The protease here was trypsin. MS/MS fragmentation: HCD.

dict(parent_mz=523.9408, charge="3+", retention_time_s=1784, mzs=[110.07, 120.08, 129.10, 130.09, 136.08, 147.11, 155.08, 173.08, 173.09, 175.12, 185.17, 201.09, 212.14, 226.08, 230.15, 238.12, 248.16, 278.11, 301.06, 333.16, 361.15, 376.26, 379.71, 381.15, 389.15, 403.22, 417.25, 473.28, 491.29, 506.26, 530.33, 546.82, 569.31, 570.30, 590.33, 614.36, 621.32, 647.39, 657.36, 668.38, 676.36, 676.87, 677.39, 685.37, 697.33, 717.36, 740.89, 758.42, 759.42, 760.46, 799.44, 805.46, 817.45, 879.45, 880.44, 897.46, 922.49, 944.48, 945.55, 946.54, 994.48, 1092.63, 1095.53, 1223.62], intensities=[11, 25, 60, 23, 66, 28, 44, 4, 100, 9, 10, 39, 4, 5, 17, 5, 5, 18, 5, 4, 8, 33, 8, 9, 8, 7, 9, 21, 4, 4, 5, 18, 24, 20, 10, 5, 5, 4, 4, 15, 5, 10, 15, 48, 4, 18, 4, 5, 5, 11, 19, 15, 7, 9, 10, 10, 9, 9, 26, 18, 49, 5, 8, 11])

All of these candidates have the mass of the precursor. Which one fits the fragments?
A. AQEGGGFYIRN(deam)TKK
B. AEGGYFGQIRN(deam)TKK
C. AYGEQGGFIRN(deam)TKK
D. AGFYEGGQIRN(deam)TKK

Answer: B, AEGGYFGQIRN(deam)TKK. Looking at matched b and y ions, we get 5 for A, 11 for B, 5 for C and 7 for D.

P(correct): 98%
Peaks accounted for:
  147.11 y1
  376.26 y3
  491.29 y4
  647.39 y5
  760.46 y6
  945.55 y8
  473.28 y8++
  1092.63 y9
  546.82 y9++
  685.37 y12++
  201.09 b2
  129.10 y1-H2O
  130.09 y1-NH3
  676.36 y12-H2O++
  740.89 y13-H2O++
  173.09 a2
  212.14 int(TK-H2O)
  230.15 int(TK)
  278.11 int(GGY)
  333.16 int(FGQ)
  120.08 immonium F
  136.08 immonium Y